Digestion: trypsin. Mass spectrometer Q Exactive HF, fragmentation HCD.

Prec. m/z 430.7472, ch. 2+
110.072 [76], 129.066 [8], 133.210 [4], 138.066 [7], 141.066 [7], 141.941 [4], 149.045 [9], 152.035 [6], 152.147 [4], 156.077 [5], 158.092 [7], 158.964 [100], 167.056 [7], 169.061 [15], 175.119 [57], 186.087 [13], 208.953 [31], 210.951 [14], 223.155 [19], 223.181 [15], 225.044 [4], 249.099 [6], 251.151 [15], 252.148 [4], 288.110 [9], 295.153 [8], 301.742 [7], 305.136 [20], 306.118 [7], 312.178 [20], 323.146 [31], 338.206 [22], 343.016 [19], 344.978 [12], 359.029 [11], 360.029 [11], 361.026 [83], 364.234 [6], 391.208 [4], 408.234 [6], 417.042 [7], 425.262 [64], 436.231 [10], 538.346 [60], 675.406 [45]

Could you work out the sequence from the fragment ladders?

With a charge of 2+, the precursor at m/z 430.7472 amounts to 859.480 Da as a neutral molecule.

y-ion series, C-terminus onward, starting at 19.018 (water plus a proton):
y1 175.119: +156.101 = R
y2 312.178: +137.059 = H
y3 425.262: +113.084 = L/I
y4 538.346: +113.084 = L/I
y5 675.406: +137.060 = H
MH+ - last y ion: 185.08 = a gap that could be A + N, or G + Q

With a proton (1.007) as the starting point, the b ladder from the N-terminus reads:
b2 186.087: +185.080 = a gap that could be A + N, or G + Q
b3 323.146: +137.059 = H
b4 436.231: +113.085 = L/I
MH+ minus water minus the last b ion: 406.25 = a stretch that the mass alone does not identify

So far the sequence reads [185.080]HLLHR, with masses in place of the unread parts. I and L are not distinguished.

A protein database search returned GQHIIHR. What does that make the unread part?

GQ weighs 185.080, for the gap of 185.080.
Calculated mass 859.478 Da; observed 859.480 Da.

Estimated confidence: 99%
Fragment annotation:
110.072  immonium H
158.092  a2+
169.061  b2-NH3+
175.119  y1+
186.087  b2+
223.155  int. HI-CO
251.151  int. HI
295.153  a3+
305.136  b3-H2O+
306.118  b3-NH3+
312.178  y2+
323.146  b3+
338.206  y5++
364.234  int. HII
408.234  y3-NH3+
425.262  y3+
436.231  b4+
538.346  y4+
675.406  y5+